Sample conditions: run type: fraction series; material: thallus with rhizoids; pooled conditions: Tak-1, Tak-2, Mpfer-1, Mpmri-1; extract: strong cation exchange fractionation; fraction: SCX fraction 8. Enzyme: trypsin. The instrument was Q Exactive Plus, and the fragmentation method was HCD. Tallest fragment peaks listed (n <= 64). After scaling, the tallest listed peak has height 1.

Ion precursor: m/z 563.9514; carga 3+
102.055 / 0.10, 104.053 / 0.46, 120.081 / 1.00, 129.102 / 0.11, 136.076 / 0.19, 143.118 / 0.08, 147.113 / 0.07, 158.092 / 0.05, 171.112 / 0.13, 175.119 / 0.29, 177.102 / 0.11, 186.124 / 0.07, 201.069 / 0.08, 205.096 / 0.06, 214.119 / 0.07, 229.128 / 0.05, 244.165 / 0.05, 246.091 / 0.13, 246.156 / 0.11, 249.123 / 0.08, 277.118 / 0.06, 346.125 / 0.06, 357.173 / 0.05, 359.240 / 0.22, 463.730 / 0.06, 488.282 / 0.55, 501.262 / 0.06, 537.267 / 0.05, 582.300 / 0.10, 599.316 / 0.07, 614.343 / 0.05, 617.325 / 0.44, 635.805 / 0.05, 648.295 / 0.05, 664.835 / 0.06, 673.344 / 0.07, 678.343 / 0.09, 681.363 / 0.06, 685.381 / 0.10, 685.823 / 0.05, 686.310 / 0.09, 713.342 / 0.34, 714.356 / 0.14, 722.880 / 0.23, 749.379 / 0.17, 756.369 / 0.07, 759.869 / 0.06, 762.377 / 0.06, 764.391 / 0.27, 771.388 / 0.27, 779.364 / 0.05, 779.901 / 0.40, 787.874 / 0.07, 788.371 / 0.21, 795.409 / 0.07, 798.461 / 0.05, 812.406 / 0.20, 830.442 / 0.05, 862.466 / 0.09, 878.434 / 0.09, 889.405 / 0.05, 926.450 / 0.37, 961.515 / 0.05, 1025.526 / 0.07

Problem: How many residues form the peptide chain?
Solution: 14 residues long.

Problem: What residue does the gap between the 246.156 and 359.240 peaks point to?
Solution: Peak-to-peak difference 113.084; matches leucine or isoleucine (L/I), residue mass 113.084.

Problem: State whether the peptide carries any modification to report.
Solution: Nope.

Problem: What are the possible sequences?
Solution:
* MNVRPDVNFEELAR - 0.99

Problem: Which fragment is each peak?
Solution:
Imm-F	120.081
y_4	488.282
Imm-M	104.053
y_5	617.325
y_13²⁺	779.901
b_8	926.450
b_6	713.342
y_1	175.119
y_6	764.391
y_13-NH3²⁺	771.388
y_12²⁺	722.880
y_3	359.240
b_7	812.406
b_2	246.091
y_2	246.156
Imm-E	102.055
y_7	878.434
int FE-CO	249.123
y_11²⁺	673.344
y_5-H2O	599.316
int NV-CO	186.124
int NV	214.119
b_4	501.262
int FE	277.118
b_8²⁺	463.730
y_11-NH3²⁺	664.835
b_9²⁺	537.267
y_2-NH3	229.128
y_1-NH3	158.092
b_6²⁺	357.173

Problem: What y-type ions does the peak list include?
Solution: y1, y2, y3, y4, y5, y6, y7, y11, y12 and y13.

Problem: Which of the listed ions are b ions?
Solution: b2, b4, b6, b7, b8 and b9.